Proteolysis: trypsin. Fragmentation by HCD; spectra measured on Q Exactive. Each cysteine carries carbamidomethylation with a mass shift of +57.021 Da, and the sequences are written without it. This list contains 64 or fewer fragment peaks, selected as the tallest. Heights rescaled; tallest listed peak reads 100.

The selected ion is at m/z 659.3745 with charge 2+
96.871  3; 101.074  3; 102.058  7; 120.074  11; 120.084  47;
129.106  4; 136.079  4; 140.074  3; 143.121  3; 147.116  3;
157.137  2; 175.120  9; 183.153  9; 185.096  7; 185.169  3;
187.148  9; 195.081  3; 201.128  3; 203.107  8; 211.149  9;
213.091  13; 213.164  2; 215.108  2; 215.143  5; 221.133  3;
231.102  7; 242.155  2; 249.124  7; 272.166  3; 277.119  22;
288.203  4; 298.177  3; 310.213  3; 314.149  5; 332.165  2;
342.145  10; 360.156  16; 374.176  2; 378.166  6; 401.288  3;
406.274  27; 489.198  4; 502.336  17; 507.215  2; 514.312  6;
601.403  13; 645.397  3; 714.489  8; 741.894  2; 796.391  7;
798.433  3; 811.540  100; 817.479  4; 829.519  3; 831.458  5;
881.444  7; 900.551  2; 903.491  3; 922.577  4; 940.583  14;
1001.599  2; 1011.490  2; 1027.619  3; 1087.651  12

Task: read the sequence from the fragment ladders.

Precursor m/z 659.3745 at 2+ works out to 1316.734 Da neutral mass.

y series | from C-terminus | start H2O + H+ (19.018):
y1 175.120: +156.102 = R
y2 288.203: +113.083 = L/I
y3 401.288: +113.085 = L/I
y4 502.336: +101.048 = T
y5 601.403: +99.067 = V
y6 714.489: +113.086 = L/I
y7 811.540: +97.051 = P
y8 940.583: +129.043 = E
y9 1087.651: +147.068 = F
Step from the final y ion to the whole peptide (MH+): 230.09 = possibly E + T, or M + V

Combined: <gap 230.09>FEPLVTLLR. These steps give only the mass of each gap. Any L could be I.

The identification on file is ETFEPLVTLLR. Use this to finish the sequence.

230.09 = ET (calculated 230.090)
Calculated mass 1316.734 Da; observed 1316.734 Da.

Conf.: 0.99
Interpreted peaks: 175.120 (y1), 288.203 (y2), 401.288 (y3), 502.336 (y4), 601.403 (y5), 714.489 (y6), 811.540 (y7), 406.274 (y7^2+), 940.583 (y8), 1087.651 (y9), 378.166 (b3), 922.577 (y8-H2O), 360.156 (b3-H2O), 489.198 (b4-H2O), 249.124 (int. TF), 277.119 (int. FE), 310.213 (int. PLV)